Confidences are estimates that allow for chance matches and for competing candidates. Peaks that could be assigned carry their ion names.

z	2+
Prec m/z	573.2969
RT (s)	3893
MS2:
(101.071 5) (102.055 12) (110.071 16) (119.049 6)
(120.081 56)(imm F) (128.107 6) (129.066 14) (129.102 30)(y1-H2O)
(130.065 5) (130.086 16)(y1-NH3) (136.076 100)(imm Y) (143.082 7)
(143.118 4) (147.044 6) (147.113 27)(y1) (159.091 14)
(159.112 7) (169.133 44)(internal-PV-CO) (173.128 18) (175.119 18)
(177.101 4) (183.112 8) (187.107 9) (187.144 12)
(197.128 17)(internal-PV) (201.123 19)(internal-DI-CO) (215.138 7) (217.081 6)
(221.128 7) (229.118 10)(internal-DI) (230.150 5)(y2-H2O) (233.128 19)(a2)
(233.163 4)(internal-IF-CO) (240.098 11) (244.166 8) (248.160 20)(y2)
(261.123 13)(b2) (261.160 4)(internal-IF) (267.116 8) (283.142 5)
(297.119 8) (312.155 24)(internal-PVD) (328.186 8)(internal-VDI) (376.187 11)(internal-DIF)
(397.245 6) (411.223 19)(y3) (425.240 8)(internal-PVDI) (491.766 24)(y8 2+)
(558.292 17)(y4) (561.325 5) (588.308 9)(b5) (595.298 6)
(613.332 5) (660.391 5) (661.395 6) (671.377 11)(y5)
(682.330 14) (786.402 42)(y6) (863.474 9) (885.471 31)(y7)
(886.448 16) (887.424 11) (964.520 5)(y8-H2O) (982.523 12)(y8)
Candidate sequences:
  YPVDIFYTK | 99%
Mods: none
Calculated monoisotopic mass: 1144.5805 Da
Precursor error: -1.1 ppm
Source protein: RNA helicase (l(2)37Cb, Q9VIZ3)
Protein positions: 430-438
Organism: Drosophila melanogaster
Order not shown by the fragments: none

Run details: Organism of origin: Drosophila melanogaster. Proteins were digested with trypsin. Instrument and fragmentation method: Q Exactive, HCD.